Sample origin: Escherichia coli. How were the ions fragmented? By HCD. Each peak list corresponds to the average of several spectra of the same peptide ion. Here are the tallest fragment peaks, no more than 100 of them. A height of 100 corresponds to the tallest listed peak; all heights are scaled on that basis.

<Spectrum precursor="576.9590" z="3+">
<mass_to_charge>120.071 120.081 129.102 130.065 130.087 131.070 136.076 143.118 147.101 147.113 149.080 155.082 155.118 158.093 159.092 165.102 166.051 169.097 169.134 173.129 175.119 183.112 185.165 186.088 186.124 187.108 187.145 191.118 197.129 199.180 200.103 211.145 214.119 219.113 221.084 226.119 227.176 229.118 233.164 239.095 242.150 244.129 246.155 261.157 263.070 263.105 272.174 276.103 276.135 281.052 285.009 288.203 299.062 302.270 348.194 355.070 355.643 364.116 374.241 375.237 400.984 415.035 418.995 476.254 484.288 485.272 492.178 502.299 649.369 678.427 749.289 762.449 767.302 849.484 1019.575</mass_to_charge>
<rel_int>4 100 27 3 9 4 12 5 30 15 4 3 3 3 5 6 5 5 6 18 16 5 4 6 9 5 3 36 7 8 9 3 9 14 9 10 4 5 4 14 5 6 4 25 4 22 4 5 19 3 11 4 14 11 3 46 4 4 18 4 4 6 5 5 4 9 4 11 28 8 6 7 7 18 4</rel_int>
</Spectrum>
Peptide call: AFTDM[Oxidation]QGLSLFQLNK [0.99]
Mods: oxidation on M5; Formula: C77H121N19O24S; Calculated mass: 1727.8553 Da; Matched intensity: 45%; Backbone bonds with an ion: 9 of 14
Explained peaks:
m/z 147.113: y1
m/z 261.157: y2
m/z 374.241: y3
m/z 502.299: y4
m/z 649.369: y5
m/z 762.449: y6
m/z 849.484: y7
m/z 219.113: b2
m/z 767.302: b7
m/z 129.102: y1-18
m/z 130.087: y1-17
m/z 244.129: y2-17
m/z 484.288: y4-18
m/z 485.272: y4-17
m/z 749.289: b7-18
m/z 191.118: a2
m/z 348.194: int. SLF
m/z 364.116: int. TDM[Oxidation]
m/z 476.254: int. SLFQ
m/z 492.178: int. TDM[Oxidation]Q
m/z 120.081: Imm-F